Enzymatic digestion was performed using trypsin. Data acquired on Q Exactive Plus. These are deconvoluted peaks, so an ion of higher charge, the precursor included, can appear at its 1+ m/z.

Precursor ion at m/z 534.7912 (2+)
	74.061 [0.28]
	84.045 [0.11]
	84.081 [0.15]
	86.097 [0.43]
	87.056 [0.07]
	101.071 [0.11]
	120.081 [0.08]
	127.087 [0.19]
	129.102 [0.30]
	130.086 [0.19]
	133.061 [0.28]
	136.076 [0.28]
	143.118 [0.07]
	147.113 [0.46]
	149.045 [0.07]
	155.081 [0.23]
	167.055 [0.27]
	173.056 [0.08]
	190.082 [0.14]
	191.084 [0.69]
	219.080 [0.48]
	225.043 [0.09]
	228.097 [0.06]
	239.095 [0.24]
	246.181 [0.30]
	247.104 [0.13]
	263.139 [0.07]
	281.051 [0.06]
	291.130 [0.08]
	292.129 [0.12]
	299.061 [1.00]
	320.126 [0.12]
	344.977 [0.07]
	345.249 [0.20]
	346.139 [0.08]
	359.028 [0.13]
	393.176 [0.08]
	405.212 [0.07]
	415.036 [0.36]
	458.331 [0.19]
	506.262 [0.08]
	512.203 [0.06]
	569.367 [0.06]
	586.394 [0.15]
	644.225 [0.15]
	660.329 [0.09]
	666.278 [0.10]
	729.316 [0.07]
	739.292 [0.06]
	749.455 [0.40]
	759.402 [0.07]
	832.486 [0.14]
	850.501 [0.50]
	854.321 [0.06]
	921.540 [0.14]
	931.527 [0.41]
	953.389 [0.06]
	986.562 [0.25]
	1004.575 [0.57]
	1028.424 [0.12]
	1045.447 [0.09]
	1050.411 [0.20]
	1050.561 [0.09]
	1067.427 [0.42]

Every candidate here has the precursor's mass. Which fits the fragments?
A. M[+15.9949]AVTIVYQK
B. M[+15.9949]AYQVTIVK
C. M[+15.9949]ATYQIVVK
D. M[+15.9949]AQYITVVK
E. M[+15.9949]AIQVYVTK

(C)
How many b and y ions match? 4 for A, 5 for B, 10 for C, 6 for D and 4 for E.

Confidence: 99%
Peak identities:
74.06  imm T
84.05  imm Q-NH3
84.08  imm K-NH3
86.10  imm L/I
101.07  imm Q
129.10  y1-H2O
130.09  y1-NH3
136.08  imm Y
147.11  y1
155.08  b2-CH4SO
191.08  a2
219.08  b2
246.18  y2
292.13  a3
320.13  b3
345.25  y3
393.18  internal TYQ
405.21  internal YQI
458.33  y4
506.26  internal TYQI
569.37  y5-NH3
586.39  y5
749.46  y6
759.40  b7-CH4SO
832.49  y7-H2O
850.50  y7
921.54  y8